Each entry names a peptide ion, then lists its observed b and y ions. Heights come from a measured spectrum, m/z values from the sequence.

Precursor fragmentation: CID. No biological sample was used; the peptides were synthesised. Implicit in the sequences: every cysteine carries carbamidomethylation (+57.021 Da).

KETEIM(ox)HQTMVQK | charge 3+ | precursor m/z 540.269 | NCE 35
244.6212 0.036 b4^2
258.1448 0.091 b2
275.1714 0.055 y2
303.6676 0.036 y5^2
359.1925 0.109 b3
367.6969 0.036 y6^2
374.2398 0.073 y3
436.2263 0.164 y7^2
443.2104 0.182 b7^2
488.2351 0.109 b4
505.2803 0.164 y4
507.2397 0.800 b8^2
509.7440 0.291 y8^2
557.7635 0.091 b9^2
566.2861 0.218 y9^2
601.3192 0.091 b5
606.3279 0.309 y5
623.2838 0.164 b10^2
630.8074 0.055 y10^2
672.8179 0.182 b11^2
681.3312 0.600 y11^2
734.3865 0.182 y6
736.8472 0.673 b12^2
745.8525 1.000 y12^2
748.3546 0.091 b6
871.4454 0.109 y7
885.4135 0.073 b7

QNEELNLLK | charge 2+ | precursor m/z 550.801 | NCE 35
243.1088 0.080 b2
244.1656 0.020 y4^2
260.1969 0.280 y2
372.1514 0.070 b3
373.2809 0.360 y3
429.7502 0.050 y7^2
486.7717 0.060 y8^2
487.3239 1.000 y4
501.1940 0.070 b4
600.4079 0.700 y5
614.2780 0.030 b5
728.3210 0.020 b6
729.4505 0.460 y6
841.4050 0.070 b7
858.4931 0.350 y7
954.4891 0.060 b8
972.5360 0.060 y8

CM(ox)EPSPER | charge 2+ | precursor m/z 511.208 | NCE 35
175.1190 0.050 y1
244.6268 0.010 y4^2
293.1532 0.020 y5^2
304.1616 0.010 y2
308.0733 0.210 b2
401.2143 0.210 y3
431.1922 0.020 y7^2
437.1159 0.340 b3
488.2463 0.070 y4
585.2991 1.000 y5
621.2007 0.050 b5
714.3417 0.420 y6
847.2961 0.040 b7

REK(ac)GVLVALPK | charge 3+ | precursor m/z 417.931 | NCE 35
147.1128 0.070 y1
214.6470 0.030 y4^2
228.6319 0.060 b3^2
244.1656 0.190 y2
257.1426 0.040 b4^2
264.1812 0.270 y5^2
286.1510 0.060 b2
306.6768 0.380 b5^2
320.7232 0.600 y6^2
357.2496 0.260 y3
363.2189 0.960 b6^2
370.2574 0.040 y7^2
398.7682 0.380 y8^2
412.7531 0.040 b7^2
428.2867 0.610 y4
448.2716 0.520 b8^2
456.2565 0.030 b3
483.8210 0.110 y9^2
504.8137 0.350 b9^2
513.2780 0.270 b4
527.3552 1.000 y5
548.3422 0.090 y10^2
553.3400 0.070 b10^2
612.3464 0.810 b5
640.4392 0.650 y6
725.4304 0.290 b6
796.5291 0.010 y8
895.5359 0.020 b8

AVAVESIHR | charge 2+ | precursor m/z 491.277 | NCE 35
171.1128 0.200 b2
175.1190 0.070 y1
242.1499 0.290 b3
312.1779 0.160 y2
321.1719 0.040 y5^2
341.2183 0.100 b4
370.7061 0.270 y6^2
406.2247 1.000 y7^2
425.2619 0.110 y3
455.7589 0.120 y8^2
470.2609 0.060 b5
512.2939 0.390 y4
557.2930 0.020 b6
641.3365 0.840 y5
670.3770 0.010 b7
740.4050 0.350 y6
807.4359 0.140 b8
811.4421 0.650 y7

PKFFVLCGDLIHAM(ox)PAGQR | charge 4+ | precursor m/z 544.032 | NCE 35
226.1550 0.020 b2
264.6481 0.010 y5^2
295.1450 0.020 y8^3
303.1775 0.030 y2
310.1837 0.020 b5^2
332.8396 0.010 y9^3
360.1990 0.030 y3
366.7258 0.040 b6^2
373.2234 0.020 b3
431.2361 0.010 y4
442.2138 0.050 y8^2
446.7411 0.050 b7^2
475.2519 0.070 b8^2
476.5883 0.030 b12^3
481.2274 0.540 y13^3
498.7558 0.070 y9^2
500.2674 0.040 b13^3
518.9221 0.350 y14^3
520.2918 0.030 b4
528.2889 0.130 y5
532.7653 0.030 b9^2
549.2792 0.020 b14^3
555.2979 0.060 y10^2
589.3074 0.020 b10^2
605.3091 0.010 b16^3
612.8113 0.060 y11^2
619.3602 0.110 b5
641.3221 0.510 y12^2
649.9904 0.050 y17^3
675.3243 0.020 y6
692.6888 0.070 y18^3
714.3788 0.030 b12^2
721.3374 1.000 y13^2
732.4443 0.120 b6
746.3614 0.040 y7
777.8794 0.160 y14^2
823.4151 0.020 b14^2
827.4136 0.020 y15^2
883.4203 0.020 y8

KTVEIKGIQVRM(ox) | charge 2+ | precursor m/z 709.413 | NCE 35
322.1544 0.040 y2
421.2228 0.080 y3
424.2446 0.040 y7^2
458.2609 0.120 b4
480.7866 0.120 y8^2
545.3079 0.040 y9^2
549.2814 0.240 y4
571.3450 0.520 b5
594.8421 0.280 y10^2
626.8904 0.520 b11^2
645.3659 0.720 y11^2
662.3654 0.160 y5
699.4399 0.560 b6
719.3868 1.000 y6
756.4614 0.080 b7
847.4818 0.720 y7
869.5455 0.240 b8
960.5659 0.440 y8
997.6041 0.120 b9
1089.6085 0.200 y9
1096.6725 0.120 b10
1188.6769 0.120 y10
1252.7736 0.040 b11
1289.7246 0.040 y11

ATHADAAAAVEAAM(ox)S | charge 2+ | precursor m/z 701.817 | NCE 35
253.0853 0.150 y2
310.1510 0.020 b3
324.1224 0.140 y3
355.1668 0.010 b8^2
381.1881 0.020 b4
395.1595 0.170 y4
440.2196 0.020 b10^2
496.2150 0.050 b5
504.7409 0.050 b11^2
524.2021 0.430 y5
540.2595 0.200 b12^2
567.2521 0.100 b6
575.7780 0.220 b13^2
615.7746 0.010 y13^2
623.2705 0.300 y6
638.2892 0.210 b7
649.2957 0.600 b14^2
666.2985 0.050 y14^2
694.3076 0.050 y7
709.3264 0.120 b8
765.3447 0.110 y8
780.3635 0.460 b9
836.3818 0.040 y9
879.4319 1.000 b10
907.4189 0.020 y10
1008.4745 0.460 b11
1022.4459 0.010 y11
1079.5116 0.340 b12
1150.5487 0.510 b13

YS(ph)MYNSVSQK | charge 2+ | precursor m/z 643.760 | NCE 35
275.1714 0.100 y2
331.0690 0.170 b2
331.6770 0.020 y6^2
362.2034 1.000 y3
461.2718 0.250 y4
462.1094 0.150 b3
478.7289 0.100 y8^2
548.3038 0.740 y5
562.2281 0.040 y9^2
625.1728 0.570 b4
662.3468 0.770 y6
739.2157 0.180 b5
825.4101 0.750 y7
826.2477 0.290 b6
925.3162 0.130 b7
956.4506 0.430 y8
1012.3482 0.050 b8
1123.4490 0.120 y9
1140.4067 0.060 b9

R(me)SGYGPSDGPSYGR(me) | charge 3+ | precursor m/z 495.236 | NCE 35
189.1346 0.020 y1
239.6241 0.020 b4^2
246.1561 0.250 y2
258.1561 0.020 b2
268.1348 0.020 b5^2
297.1557 0.790 y5^2
315.1775 0.020 b3
316.6612 0.230 b6^2
325.6665 0.390 y6^2
360.1772 0.300 b7^2
383.1799 0.230 y7^2
409.2194 0.540 y3
417.6907 0.290 b8^2
426.6960 0.010 y8^2
446.2014 1.000 b9^2
475.2223 0.170 y9^2
478.2408 0.220 b4
496.2514 0.020 y4
503.7331 0.060 y10^2
535.2623 0.490 b5
538.2438 0.130 b11^2
585.2647 0.040 y11^2
593.3042 0.750 y5
619.7755 0.080 b12^2
632.3151 0.030 b6
648.2862 0.030 b13^2
650.3256 0.300 y6
719.3471 0.180 b7
765.3526 0.110 y7
834.3741 0.270 b8
852.3846 0.030 y8
891.3955 0.270 b9

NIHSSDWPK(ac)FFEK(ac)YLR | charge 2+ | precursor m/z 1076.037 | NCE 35
365.1932 0.050 b3
451.2664 0.040 y3
452.2252 0.060 b4
539.2573 0.020 b5
621.3719 0.090 y4
654.2842 0.300 b6
656.3585 0.020 y9^2
750.4145 0.100 y5
806.9116 0.010 y11^2
840.3635 0.410 b7
893.9436 0.010 y13^2
897.4829 0.170 y6
937.4163 0.010 b8
962.4730 1.000 y14^2
1019.0151 0.110 y15^2
1044.5513 0.180 y7
1107.5217 0.040 b9
1214.6569 0.040 y8
1254.5902 0.080 b10
1311.7096 0.880 y9
1401.6586 0.060 b11
1497.7889 0.500 y10
1530.7012 0.030 b12
1612.8158 0.080 y11
1699.8479 0.120 y12
1700.8068 0.210 b13
1786.8799 0.190 y13
1976.9541 0.030 b15